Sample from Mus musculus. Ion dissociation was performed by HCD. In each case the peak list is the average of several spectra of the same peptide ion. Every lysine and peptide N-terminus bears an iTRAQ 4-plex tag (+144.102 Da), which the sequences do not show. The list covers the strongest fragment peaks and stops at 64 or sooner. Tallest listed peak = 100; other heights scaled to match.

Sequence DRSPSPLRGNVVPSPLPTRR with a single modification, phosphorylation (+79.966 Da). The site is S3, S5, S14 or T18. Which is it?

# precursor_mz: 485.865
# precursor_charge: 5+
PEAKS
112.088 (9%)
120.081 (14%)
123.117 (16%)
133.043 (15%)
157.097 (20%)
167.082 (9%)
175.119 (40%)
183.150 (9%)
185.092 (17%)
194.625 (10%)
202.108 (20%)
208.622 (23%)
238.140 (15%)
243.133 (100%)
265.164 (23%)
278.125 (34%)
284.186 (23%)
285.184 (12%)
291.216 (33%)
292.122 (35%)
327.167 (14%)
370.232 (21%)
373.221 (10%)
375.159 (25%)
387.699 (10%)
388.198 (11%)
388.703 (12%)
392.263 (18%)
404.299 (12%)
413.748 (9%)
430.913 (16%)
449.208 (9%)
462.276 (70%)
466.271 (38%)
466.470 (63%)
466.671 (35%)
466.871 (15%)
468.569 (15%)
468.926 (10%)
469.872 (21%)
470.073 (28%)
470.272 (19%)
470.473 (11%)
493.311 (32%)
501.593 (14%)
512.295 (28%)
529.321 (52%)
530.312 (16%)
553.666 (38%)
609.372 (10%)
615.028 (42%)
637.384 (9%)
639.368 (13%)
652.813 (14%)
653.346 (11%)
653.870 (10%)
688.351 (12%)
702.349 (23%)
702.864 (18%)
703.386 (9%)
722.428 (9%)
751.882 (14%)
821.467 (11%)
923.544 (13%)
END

There is a fit between b3++ at 292.122 and y17+++ at 615.028 and S3, and none between b3++ at 292.122 and y17+++ at 615.028 and S5. S3 accounts for y8++ at 462.276, y15+++ at 553.666 and y17+++ at 615.028, which S14 cannot do. There is a fit between y8++ at 462.276, y4 at 529.321 and y17+++ at 615.028 and S3, and none between y8++ at 462.276, y4 at 529.321 and y17+++ at 615.028 and T18. Localized to S3: DRS(ph)PSPLRGNVVPSPLPTRR.

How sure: 0.90
Also possible: DRSPS(ph)PLRGNVVPSPLPTRR, probability 0.05
Peak assignments, taking the likeliest candidate:
175.119,y1 +R
529.321,y4 +PTR
265.164,y4++
370.232,y6++ +PL
413.748,y7++ +S
923.544,y8 +P
462.276,y8++
553.666,y15+++
615.028,y17+++ +PS
208.622,b2++ +DR
292.122,b3++ +S(ph)
652.813,b10++
702.349,b11++ +V
468.569,b11+++
751.882,b12++ +V
501.593,b12+++
512.295,y4-NH3
722.428,y6-NH3
243.133,b3-H3PO4++
375.159,b5-H2O++
466.271,precursor-H3PO4^5
157.097,int(PS-CO)
167.082,int(PS-H2O)
185.092,int(PS)
637.384,int(PLRGNV)
112.088,imm. R-NH3
466.470,precursor-H3PO4^5 13C
466.671,precursor-H3PO4^5 13C2
466.871,precursor-H3PO4^5 13C3